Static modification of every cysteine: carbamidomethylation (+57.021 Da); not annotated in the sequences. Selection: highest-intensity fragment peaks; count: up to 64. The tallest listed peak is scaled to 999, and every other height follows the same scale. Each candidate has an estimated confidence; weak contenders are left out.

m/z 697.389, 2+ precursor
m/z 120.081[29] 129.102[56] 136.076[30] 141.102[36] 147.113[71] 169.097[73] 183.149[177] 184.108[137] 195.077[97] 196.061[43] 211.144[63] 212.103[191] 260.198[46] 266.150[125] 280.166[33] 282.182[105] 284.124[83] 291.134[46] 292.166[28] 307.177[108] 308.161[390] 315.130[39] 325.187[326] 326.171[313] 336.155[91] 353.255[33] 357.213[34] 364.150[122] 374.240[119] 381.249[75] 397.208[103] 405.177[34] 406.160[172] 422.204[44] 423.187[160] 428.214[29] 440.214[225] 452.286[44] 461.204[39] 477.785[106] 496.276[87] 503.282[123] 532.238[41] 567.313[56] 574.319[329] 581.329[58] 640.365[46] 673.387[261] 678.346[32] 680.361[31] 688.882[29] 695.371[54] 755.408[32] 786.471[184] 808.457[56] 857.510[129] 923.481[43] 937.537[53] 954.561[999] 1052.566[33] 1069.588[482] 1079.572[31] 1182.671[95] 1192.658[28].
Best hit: NPIDPALVAENLK
Match confidence: 0.99
PTMs: none; Molecular formula: C62H104N16O20; Intensity explained: 82%; Bonds covered: 12 of 12
Annotated peaks: 954.561 -> y9; 1069.588 -> y10; 308.161 -> b3-NH3; 574.319 -> y5; 325.187 -> b3; 326.171 -> int PID; 673.387 -> y6; 440.214 -> b4; 212.103 -> b2; 786.471 -> y7; 183.149 -> int PI-CO; 423.187 -> b4-NH3; 184.108 -> a2; 857.510 -> y8; 503.282 -> y4; 374.240 -> y3; 307.177 -> b3-H2O; 477.785 -> y9++; 282.182 -> int PAL; 397.208 -> int IDPA; 195.077 -> b2-NH3; 1182.671 -> y11; 284.124 -> int DPA; 381.249 -> int PALV; 169.097 -> int PA; 147.113 -> y1; 211.144 -> int PI; 581.329 -> int PALVAE; 129.102 -> y1-H2O; 937.537 -> y9-NH3; 640.365 -> y12++; 260.198 -> y2; 452.286 -> int PALVA; 422.204 -> b4-H2O; 315.130 -> int AEN; 141.102 -> int PA-CO; 357.213 -> y3-NH3; 1052.566 -> y10-NH3; 428.214 -> int AENL

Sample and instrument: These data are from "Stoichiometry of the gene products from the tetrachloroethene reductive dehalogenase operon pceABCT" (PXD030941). Source species: Dehalobacter restrictus. The digest was prepared with trypsin. Fragment spectra were generated by HCD and measured on Orbitrap Exploris 480.